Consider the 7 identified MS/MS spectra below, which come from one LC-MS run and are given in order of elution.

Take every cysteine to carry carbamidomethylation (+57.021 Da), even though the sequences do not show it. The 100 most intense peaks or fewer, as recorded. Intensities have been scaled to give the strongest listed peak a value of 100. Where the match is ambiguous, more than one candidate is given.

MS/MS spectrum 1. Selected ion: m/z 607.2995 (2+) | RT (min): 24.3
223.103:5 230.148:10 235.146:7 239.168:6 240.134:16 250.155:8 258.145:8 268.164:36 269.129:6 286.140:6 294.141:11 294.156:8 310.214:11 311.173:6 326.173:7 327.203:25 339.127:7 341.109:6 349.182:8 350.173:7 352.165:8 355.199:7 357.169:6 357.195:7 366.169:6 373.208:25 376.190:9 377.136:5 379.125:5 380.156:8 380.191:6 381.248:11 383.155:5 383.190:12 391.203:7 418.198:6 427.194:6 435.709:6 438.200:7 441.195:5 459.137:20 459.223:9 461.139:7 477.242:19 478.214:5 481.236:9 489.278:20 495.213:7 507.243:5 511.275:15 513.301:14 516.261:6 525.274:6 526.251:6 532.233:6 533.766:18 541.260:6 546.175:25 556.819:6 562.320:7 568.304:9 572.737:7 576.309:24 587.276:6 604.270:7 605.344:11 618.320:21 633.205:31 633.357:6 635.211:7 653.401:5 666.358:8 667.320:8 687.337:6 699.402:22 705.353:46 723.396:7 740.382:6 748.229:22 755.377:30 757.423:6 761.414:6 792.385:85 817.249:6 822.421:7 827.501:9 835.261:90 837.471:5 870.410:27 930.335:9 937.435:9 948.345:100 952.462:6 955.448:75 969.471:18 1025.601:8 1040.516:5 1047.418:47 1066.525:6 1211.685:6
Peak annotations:
| m/z | ion |
|---|---|
| 376.190 | y3 |
| 489.278 | y4 |
| 618.320 | y5 |
| 755.377 | y6 |
| 870.410 | y7 |
| 435.709 | y7^2+ |
| 969.471 | y8 |
| 1066.525 | y9 |
| 533.766 | y9^2+ |
| 459.223 | b4 |
| 952.462 | b8 |
| 427.194 | y7-NH3^2+ |
Sequences that fit:
#1 FPVDHEINSR (prob. 90%)
Bonds covered: 8 of 9; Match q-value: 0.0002; Precursor neutral mass: 1212.584 Da
Further peaks fit a co-eluting peptide: ASVYSEVQSSR [z=2] - b3 258.145, y3 349.182, y4 477.242, y5 576.309, y6 705.353, y7 792.385, y8 955.448

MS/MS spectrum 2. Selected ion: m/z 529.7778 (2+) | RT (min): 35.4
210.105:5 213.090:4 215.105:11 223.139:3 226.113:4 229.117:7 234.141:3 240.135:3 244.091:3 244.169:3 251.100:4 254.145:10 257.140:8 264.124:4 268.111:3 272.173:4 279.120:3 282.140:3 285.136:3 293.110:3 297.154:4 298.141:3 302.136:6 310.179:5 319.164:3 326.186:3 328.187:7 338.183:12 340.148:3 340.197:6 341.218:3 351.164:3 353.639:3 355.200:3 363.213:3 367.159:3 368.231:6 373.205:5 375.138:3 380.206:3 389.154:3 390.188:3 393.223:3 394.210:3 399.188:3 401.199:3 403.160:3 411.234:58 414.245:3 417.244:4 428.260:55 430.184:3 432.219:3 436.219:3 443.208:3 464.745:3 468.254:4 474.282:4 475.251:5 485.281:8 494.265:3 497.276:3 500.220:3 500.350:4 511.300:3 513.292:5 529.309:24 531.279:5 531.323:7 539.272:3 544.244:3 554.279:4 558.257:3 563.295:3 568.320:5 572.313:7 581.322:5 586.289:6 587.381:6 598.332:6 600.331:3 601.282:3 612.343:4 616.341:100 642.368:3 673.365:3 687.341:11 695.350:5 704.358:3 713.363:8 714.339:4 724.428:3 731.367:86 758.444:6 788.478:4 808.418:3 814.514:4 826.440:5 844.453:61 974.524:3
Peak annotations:
| m/z | ion |
|---|---|
| 428.260 | y4 |
| 616.341 | y6 |
| 731.367 | y7 |
| 844.453 | y8 |
| 215.105 | b2 |
| 328.187 | b3 |
| 443.208 | b4 |
| 411.234 | y4-NH3 |
| 511.300 | y5-H2O |
| 598.332 | y6-H2O |
| 713.363 | y7-H2O |
| 714.339 | y7-NH3 |
| 826.440 | y8-H2O |
| 310.179 | b3-H2O |
| 229.117 | internal LD |
| 355.200 | internal TPGV |
Sequences that fit:
#1 DVLDSTPGVR (prob. 90%)
Bonds covered: 4 of 9; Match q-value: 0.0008; Precursor neutral mass: 1057.541 Da

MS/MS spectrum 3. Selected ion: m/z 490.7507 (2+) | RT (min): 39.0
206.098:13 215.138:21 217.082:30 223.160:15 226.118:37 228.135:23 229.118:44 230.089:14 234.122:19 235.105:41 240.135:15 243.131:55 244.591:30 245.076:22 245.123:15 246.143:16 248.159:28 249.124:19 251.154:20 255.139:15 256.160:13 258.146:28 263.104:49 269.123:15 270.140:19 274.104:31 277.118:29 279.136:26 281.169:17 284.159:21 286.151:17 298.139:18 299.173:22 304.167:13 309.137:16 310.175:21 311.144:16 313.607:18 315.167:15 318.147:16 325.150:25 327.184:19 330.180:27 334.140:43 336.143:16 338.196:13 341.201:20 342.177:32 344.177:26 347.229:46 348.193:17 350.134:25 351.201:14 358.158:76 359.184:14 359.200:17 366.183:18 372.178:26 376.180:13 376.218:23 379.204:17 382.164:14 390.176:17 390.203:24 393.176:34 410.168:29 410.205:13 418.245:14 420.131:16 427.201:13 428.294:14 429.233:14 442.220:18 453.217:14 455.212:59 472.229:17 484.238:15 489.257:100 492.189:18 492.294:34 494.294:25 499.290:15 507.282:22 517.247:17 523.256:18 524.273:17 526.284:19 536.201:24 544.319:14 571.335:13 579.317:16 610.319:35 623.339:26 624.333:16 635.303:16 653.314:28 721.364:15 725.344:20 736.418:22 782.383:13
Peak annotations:
| m/z | ion |
|---|---|
| 248.159 | y2 |
| 347.229 | y3 |
| 494.294 | y4 |
| 623.339 | y5 |
| 736.418 | y6 |
| 245.076 | b2 |
| 358.158 | b3 |
| 217.082 | a2 |
Sequences that fit:
#1 DEIEFVTK (prob. 90%)
Bonds covered: 5 of 7; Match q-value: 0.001; Precursor neutral mass: 979.487 Da

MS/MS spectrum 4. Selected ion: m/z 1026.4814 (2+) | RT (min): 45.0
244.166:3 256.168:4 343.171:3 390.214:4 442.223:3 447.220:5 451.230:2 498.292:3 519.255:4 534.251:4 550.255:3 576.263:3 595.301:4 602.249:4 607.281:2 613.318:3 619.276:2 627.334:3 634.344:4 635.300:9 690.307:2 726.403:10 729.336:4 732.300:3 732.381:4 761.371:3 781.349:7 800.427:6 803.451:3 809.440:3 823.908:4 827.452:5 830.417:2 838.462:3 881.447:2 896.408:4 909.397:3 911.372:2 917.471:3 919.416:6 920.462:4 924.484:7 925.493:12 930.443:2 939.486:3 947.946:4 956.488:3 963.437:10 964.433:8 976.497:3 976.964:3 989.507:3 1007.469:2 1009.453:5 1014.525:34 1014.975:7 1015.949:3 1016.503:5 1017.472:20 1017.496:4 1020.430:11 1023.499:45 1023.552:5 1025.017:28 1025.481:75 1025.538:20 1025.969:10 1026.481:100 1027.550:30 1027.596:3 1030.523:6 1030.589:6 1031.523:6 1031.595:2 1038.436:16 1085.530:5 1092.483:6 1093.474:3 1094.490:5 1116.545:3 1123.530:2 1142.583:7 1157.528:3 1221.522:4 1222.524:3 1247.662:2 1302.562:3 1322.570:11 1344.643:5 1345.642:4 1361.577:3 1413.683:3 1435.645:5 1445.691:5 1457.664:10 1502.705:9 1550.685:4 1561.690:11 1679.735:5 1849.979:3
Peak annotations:
| m/z | ion |
|---|---|
| 390.214 | y3 |
| 519.255 | y4 |
| 917.471 | y8 |
| 1014.525 | y9 |
| 1142.583 | y10 |
| 1344.643 | y12 |
| 1445.691 | y13 |
| 1502.705 | y14 |
| 919.416 | y17^2+ |
| 550.255 | b5 |
| 1038.436 | b10 |
| 690.307 | b7-H2O |
| 1020.430 | b10-H2O |
| 1017.472 | p-H2O^2+ |
| 1026.481 | p^2+ |
| 1345.642 | y12 M+1 |
Sequences that fit:
#1 ITDGYGTSDQPPSTLEGWK (prob. 99%)
Bonds covered: 9 of 18; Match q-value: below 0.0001; Precursor neutral mass: 2050.948 Da

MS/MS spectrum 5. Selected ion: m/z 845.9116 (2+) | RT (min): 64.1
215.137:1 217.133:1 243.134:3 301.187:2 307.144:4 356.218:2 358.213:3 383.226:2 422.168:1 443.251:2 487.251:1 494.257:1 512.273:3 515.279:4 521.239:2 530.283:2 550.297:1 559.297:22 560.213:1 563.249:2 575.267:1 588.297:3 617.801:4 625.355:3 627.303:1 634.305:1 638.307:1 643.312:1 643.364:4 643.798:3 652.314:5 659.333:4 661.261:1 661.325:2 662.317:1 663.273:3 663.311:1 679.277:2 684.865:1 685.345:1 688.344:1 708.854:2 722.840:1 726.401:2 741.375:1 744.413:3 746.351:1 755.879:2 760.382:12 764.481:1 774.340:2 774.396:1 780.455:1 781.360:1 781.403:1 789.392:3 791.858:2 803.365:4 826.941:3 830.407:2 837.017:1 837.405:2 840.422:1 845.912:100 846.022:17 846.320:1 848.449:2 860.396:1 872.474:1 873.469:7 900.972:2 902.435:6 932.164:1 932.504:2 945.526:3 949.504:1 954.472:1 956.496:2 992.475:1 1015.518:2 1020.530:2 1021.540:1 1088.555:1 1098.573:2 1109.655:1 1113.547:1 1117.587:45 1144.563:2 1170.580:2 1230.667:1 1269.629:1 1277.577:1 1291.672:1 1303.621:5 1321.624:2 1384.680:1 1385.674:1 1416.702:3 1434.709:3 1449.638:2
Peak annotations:
| m/z | ion |
|---|---|
| 307.144 | y2 |
| 422.168 | y3 |
| 521.239 | y4 |
| 781.403 | y6 |
| 1277.577 | y10 |
| 1449.638 | y12 |
| 1170.580 | b10 |
| 1384.680 | b12 |
| 1144.563 | y9-H2O |
| 837.405 | p-NH3^2+ |
| 845.912 | p^2+ |
| 1385.674 | b12 M+1 |
Sequences that fit:
#1 KIGDDFFSFIVDCK (prob. 90%)
Bonds covered: 6 of 13; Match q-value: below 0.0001; Precursor neutral mass: 1689.809 Da

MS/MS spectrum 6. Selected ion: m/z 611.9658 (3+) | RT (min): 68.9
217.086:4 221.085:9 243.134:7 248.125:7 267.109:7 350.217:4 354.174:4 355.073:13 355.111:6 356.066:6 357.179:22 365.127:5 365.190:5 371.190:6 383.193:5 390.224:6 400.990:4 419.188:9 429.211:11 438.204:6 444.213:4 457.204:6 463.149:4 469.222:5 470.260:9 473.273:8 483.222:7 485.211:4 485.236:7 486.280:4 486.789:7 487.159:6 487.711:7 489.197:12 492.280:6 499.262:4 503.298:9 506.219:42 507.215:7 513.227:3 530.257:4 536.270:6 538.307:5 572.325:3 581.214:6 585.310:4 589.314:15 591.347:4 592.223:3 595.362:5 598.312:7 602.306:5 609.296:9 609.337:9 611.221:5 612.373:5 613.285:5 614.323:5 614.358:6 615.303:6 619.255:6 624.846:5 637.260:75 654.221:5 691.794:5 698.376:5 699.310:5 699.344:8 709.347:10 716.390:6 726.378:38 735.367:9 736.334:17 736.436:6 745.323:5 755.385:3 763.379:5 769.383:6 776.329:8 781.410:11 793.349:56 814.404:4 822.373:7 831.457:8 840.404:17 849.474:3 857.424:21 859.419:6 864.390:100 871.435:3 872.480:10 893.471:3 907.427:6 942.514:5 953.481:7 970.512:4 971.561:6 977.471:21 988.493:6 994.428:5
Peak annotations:
| m/z | ion |
|---|---|
| 419.188 | y3 |
| 506.219 | y4 |
| 637.260 | y5 |
| 736.334 | y6 |
| 793.349 | y7 |
| 864.390 | y8 |
| 977.471 | y9 |
| 243.134 | b2 |
| 357.179 | b3 |
| 470.260 | b4 |
| 598.312 | b5 |
| 726.378 | b6 |
| 857.424 | b7 |
| 489.197 | y4-NH3 |
| 619.255 | y5-H2O |
| 776.329 | y7-NH3 |
| 709.347 | b6-NH3 |
| 953.481 | b8-NH3 |
| 463.149 | internal MSED |
| 485.236 | internal ENIQ |
Sequences that fit:
#1 LENIQQMIAGVMSEDR (prob. 99%)
Bonds covered: 12 of 15; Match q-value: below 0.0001; Precursor neutral mass: 1832.876 Da

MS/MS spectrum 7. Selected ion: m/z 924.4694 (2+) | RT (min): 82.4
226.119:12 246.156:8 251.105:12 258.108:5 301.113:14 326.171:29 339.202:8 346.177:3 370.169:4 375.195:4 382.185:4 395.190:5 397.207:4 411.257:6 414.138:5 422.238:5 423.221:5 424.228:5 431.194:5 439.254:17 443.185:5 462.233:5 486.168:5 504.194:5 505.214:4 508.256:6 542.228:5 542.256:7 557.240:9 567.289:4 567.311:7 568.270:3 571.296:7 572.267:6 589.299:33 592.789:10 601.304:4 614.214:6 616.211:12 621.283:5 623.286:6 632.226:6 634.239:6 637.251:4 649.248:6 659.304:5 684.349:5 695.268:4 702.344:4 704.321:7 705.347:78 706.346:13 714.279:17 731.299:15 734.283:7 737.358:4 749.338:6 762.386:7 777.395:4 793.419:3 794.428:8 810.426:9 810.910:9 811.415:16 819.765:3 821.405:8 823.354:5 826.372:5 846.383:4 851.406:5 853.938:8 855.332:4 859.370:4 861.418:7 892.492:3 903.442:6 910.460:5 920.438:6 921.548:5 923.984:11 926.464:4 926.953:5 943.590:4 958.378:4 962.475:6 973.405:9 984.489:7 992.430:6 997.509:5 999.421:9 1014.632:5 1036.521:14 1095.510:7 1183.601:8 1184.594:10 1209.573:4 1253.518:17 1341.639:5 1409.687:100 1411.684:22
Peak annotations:
| m/z | ion |
|---|---|
| 246.156 | y2 |
| 375.195 | y3 |
| 1036.521 | y9 |
| 1183.601 | y10 |
| 1409.687 | y12 |
| 705.347 | y12^2+ |
| 326.171 | b3 |
| 439.254 | b4 |
| 962.475 | y8-NH3 |
| 431.194 | internal PEFG |
Sequences that fit:
#1 DLPIPEFGSFLAWEAR (prob. 90%)
Bonds covered: 6 of 15; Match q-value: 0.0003; Precursor neutral mass: 1846.924 Da

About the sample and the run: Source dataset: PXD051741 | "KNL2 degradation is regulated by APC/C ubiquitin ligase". The sample was prepared from Arabidopsis thaliana. The study asks how the kinetochore protein KNL2 is degraded in Arabidopsis and tests the role of the APC/C ubiquitin ligase. Tagged KNL2 was affinity-purified from Arabidopsis suspension cells, and the co-purified proteins were identified by gel-based LC-MS/MS to find interaction partners, including ubiquitin-pathway proteins. Conditions of this sample: extract: IgG bead affinity purification, in-gel tryptic digest. Proteolysis was carried out with trypsin. Acquisition was done on maXis.